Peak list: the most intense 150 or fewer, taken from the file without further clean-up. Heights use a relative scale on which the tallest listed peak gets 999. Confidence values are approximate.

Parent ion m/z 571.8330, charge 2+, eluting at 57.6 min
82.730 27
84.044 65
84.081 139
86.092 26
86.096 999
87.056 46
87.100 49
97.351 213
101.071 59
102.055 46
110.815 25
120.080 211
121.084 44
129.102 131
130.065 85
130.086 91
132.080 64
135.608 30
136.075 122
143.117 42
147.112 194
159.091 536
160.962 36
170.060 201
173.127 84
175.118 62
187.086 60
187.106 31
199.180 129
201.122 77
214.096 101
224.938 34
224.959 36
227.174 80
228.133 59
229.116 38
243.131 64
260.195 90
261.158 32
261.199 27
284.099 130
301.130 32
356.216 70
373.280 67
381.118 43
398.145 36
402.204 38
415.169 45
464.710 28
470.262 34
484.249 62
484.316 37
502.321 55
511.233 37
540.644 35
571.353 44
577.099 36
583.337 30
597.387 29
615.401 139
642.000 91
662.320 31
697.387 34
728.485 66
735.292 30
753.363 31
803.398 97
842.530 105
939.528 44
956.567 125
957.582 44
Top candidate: WNNILELLK
Confidence: 0.99
Mods: none
Chemical formula: C54H87N13O14
Error: +1.7 ppm
Bond coverage: 8 of 8
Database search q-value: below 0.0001
Protein match: Small ribosomal subunit protein mS39 (PTCD3, A0A8C0SXT4)
Measured neutral mass: 1141.651 Da
Order not fixed by the main ion series: none
Marked peaks:
* 84.04 = imm. E-H2O
* 84.08 = imm. K-NH3
* 86.10 = imm. L/I
* 87.06 = imm. N
* 87.10 = imm. L/I+i
* 102.06 = imm. E
* 129.10 = y1-H2O
* 130.09 = y1-NH3
* 147.11 = y1
* 159.09 = imm. W
* 199.18 = int(IL-CO)
* 227.17 = int(IL)
* 228.13 = int(NI)
* 243.13 = int(LE)
* 260.20 = y2
* 261.20 = y2+i
* 284.10 = b2-NH3
* 301.13 = b2
* 356.22 = int(ILE)
* 373.28 = y3
* 398.15 = b3-NH3
* 415.17 = b3
* 470.26 = int(NILE)
* 484.32 = y4-H2O
* 502.32 = y4
* 511.23 = b4-NH3
* 597.39 = y5-H2O
* 615.40 = y5
* 728.49 = y6
* 753.36 = b6-NH3
* 842.53 = y7
* 956.57 = y8

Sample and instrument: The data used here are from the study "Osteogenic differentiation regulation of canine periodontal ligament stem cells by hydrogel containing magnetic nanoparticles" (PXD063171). This sample is of Canis lupus lupus origin. The study tests whether an injectable silk fibroin hydrogel containing magnetic nanohydroxyapatite and/or osteogenic growth peptide promotes osteogenic differentiation of canine periodontal ligament stem cells. Proteomics of cells cultured with the different hydrogel formulations was used to identify the signalling pathways involved. Experimental condition: material: periodontal ligament stem cells. Proteins were subjected to digestion with trypsin. Which instrument? Q Exactive.